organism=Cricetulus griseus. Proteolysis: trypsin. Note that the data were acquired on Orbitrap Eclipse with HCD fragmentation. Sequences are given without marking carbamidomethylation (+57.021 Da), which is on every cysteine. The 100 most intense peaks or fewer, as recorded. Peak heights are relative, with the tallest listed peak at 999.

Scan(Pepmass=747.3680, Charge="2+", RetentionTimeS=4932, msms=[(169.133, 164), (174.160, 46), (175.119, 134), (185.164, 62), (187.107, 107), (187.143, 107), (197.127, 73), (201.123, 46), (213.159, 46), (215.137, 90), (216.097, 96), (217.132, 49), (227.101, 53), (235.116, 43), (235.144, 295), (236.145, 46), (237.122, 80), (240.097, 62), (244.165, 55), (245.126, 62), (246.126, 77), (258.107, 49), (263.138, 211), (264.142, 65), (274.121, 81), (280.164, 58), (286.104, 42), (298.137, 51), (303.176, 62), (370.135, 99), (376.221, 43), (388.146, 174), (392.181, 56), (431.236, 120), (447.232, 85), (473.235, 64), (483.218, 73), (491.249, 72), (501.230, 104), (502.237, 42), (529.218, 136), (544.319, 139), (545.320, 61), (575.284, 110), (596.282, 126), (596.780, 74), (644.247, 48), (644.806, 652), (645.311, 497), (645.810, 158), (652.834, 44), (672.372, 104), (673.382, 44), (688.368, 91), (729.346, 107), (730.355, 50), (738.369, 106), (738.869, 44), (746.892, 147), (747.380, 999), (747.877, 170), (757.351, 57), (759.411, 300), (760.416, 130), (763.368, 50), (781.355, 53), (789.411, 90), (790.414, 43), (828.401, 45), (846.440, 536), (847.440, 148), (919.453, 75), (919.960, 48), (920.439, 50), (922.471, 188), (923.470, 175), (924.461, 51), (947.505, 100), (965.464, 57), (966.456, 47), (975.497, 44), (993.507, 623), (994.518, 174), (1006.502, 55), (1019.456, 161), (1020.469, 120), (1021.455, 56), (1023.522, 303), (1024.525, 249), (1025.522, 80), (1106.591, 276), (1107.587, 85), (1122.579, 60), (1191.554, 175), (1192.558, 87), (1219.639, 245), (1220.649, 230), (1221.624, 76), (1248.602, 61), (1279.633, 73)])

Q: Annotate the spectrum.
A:
175.12 y(1)
216.10 internal SGA
370.14 b(5)-H2O
388.15 b(5)
447.23 y(4)
473.24 a(6)
483.22 b(6)-H2O
501.23 b(6)
502.24 b(6) iso1
575.28 y(5)
652.83 y(13)-NH3 2+
688.37 y(6)
738.37 prec-H2O 2+
738.87 prec-H2O 2+ iso1
789.41 y(7)
790.41 y(7) iso1
846.44 y(8)
847.44 y(8) iso1
919.45 b(10)
975.50 y(9)-H2O
993.51 y(9)
994.52 y(9) iso1
1106.59 y(10)
1107.59 y(10) iso1

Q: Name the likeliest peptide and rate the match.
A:
1. DGSGALFGTLQGNTR | secure

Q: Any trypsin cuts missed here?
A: No, none.